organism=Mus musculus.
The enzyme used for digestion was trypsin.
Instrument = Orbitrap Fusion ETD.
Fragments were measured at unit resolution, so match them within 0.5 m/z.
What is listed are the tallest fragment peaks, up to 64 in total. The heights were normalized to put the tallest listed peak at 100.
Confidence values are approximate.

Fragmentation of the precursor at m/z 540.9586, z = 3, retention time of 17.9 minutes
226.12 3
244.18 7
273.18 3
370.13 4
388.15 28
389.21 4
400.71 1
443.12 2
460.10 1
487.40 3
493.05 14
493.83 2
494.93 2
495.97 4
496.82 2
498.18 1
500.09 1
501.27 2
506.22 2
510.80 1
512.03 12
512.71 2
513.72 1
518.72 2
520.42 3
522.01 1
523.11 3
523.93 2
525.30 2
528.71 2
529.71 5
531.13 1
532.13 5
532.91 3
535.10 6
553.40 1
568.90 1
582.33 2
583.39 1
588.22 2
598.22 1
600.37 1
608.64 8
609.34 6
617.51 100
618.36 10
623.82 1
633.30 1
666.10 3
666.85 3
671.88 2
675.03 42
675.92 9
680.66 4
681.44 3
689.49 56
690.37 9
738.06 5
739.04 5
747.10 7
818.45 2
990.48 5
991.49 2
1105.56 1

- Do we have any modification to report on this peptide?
  No, none.

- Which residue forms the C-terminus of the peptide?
  Lysine (K)

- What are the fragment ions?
  y2+ +PK at 244.18; y11++ at 617.51; y12++ +D at 675.03; y13++ +K at 739.04; y13+++ at 493.05; b3+ +SGK at 273.18; b4+ +D at 388.15; b9++ at 520.42; b13++ at 689.49; b14++ +P at 738.06; y2-H2O+ at 226.12; y9++ or y14+++ at 512.03; y11-H2O++ or y11-NH3++ at 608.64; parent-H2O+++ at 535.10; b4+ M+1 at 389.21

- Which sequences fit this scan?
  SGKDPNHFRPAGLPK
Assignment confidence: firm

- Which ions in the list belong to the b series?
  b3, b4, b9, b13 and b14.

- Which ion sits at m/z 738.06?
  The peak at m/z 738.06 comes from b14++, that is, the first 14 residues (SGKDPNHFRPAGLP), charge 2+.